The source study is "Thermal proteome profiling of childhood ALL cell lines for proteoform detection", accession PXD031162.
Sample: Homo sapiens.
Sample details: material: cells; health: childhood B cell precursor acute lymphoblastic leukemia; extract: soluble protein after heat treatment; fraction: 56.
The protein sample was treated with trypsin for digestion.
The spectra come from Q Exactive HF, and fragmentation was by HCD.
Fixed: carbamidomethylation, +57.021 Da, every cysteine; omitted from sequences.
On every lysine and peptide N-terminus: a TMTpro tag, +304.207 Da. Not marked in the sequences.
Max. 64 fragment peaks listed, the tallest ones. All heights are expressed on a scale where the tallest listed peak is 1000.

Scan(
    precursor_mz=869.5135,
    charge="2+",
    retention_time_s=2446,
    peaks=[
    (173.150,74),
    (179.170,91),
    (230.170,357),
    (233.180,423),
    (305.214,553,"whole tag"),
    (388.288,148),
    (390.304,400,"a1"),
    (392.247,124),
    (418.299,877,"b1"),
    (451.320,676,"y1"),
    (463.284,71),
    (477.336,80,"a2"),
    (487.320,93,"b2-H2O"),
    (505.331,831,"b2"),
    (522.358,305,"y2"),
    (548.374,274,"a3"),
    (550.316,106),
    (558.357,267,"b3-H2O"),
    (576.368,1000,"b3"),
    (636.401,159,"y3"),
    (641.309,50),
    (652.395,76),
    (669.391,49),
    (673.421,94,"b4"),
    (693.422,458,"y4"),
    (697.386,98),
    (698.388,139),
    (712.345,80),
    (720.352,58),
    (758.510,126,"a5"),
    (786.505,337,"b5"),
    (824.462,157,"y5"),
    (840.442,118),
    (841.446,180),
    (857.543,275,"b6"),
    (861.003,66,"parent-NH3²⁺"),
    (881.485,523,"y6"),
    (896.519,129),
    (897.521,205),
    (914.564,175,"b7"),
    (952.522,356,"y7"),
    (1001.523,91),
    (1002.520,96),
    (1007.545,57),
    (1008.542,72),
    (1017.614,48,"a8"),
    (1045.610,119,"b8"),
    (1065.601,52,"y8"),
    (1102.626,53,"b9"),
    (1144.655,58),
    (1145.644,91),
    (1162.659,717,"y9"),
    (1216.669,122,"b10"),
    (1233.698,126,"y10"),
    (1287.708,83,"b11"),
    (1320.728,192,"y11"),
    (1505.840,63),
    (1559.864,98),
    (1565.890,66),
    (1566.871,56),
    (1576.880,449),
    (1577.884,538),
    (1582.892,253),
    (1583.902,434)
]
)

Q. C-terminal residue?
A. Residue: lysine (K).

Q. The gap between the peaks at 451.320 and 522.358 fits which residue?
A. The gap is 71.038, which matches alanine (A), residue mass 71.037.

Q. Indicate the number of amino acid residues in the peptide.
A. 12 residues long.

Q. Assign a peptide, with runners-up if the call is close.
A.
#1 LSAPLAGMGNAK 0.99

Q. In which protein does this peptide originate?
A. CLIP-associating protein 2 (CLASP2, O75122), residues 429 to 440.

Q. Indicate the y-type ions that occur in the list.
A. y1, y2, y3, y4, y5, y6, y7, y8, y9, y10 and y11.

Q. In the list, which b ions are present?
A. b1, b2, b3, b4, b5, b6, b7, b8, b9, b10 and b11.

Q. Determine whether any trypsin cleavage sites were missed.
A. None.